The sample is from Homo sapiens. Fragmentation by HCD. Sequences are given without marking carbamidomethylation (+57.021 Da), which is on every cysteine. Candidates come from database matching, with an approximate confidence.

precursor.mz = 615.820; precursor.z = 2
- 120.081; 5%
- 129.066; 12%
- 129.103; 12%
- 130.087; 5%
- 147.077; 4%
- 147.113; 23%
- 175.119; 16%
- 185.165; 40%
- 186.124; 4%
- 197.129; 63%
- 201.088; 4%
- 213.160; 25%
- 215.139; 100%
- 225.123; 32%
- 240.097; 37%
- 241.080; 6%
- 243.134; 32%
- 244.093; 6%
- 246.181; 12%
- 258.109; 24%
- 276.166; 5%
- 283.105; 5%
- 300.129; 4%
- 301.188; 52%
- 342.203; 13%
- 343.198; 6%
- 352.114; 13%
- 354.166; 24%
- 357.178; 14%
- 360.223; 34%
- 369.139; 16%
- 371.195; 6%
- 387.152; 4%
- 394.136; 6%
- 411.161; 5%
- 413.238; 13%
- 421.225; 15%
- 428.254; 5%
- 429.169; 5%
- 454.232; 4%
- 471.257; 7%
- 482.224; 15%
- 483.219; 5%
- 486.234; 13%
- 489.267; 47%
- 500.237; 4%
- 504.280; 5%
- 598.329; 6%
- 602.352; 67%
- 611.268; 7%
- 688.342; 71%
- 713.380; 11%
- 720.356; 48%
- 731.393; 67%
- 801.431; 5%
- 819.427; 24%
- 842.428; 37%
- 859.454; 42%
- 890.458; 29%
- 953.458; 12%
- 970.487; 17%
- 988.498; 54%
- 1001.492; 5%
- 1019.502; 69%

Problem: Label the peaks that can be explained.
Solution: 129.103: y1-H2O, 130.087: y1-NH3, 147.113: y1, 215.139: a2, 225.123: b2-H2O, 240.097: internal EQ-H2O, 243.134: b2, 244.093: internal EN, 246.181: y2, 258.109: internal EQ, 343.198: y3-NH3, 354.166: b3-H2O, 357.178: internal LEN, 360.223: y3, 369.139: internal EQE-H2O, 371.195: internal LEQ, 387.152: internal EQE, 421.225: y7-H2O++, 471.257: y4-H2O, 482.224: b4-H2O, 486.234: y8-NH3++, 489.267: y4, 500.237: b4, 602.352: y5, 611.268: b5-H2O, 713.380: y6-H2O, 731.393: y6, 842.428: y7-NH3, 859.454: y7, 970.487: y8-H2O, 988.498: y8

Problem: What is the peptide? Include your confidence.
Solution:
* ELEQELENVK: good, 90%

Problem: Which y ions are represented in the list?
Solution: y1, y2, y3, y4, y5, y6, y7 and y8.

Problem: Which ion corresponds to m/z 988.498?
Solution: The peak at m/z 988.498 is y8: the last 8 residues (EQELENVK), charge 1+.